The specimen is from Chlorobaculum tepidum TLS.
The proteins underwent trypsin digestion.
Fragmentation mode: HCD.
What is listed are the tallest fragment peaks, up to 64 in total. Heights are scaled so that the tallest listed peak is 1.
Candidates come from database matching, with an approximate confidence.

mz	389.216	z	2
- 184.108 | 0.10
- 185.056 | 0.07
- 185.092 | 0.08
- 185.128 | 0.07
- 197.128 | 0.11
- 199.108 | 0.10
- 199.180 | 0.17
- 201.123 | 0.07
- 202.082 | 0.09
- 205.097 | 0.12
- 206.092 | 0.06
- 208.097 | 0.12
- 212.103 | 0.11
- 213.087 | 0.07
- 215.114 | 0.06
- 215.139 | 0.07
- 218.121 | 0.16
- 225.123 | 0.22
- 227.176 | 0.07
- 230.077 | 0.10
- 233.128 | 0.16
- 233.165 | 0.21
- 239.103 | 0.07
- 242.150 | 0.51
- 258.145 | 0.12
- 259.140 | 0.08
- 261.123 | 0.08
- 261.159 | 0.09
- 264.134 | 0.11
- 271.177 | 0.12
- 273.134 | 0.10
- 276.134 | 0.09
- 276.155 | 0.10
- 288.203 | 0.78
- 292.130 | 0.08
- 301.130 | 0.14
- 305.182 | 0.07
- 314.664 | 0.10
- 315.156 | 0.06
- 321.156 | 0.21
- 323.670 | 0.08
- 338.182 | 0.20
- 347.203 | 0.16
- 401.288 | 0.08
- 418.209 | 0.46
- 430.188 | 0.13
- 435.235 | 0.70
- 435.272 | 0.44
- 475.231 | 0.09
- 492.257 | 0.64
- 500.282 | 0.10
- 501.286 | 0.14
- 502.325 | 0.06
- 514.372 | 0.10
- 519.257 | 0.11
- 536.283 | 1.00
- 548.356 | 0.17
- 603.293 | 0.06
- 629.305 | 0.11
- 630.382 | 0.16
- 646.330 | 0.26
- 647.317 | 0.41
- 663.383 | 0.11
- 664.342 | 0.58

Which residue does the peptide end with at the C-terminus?
The residue is arginine (R).

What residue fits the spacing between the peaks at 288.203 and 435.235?
The gap is 147.032, which matches methionine (M) with oxidation, residue mass 147.035.

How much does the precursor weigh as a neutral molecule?
The value is 776.417 Da, the product of (m/z − 1.00728) and 2.

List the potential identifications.
LAGTM[Oxidation]LR
ID confidence: fairly confident, 90%
Other possibilities: nothing close

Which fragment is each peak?
185.128 → b2
242.150 → b3
261.123 → internal M[Oxidation]L
271.177 → y2-NH3
288.203 → y2
323.670 → y6-H2O²⁺
418.209 → y3-NH3
435.235 → y3
519.257 → y4-NH3
536.283 → y4
646.330 → y6-H2O
647.317 → y6-NH3
664.342 → y6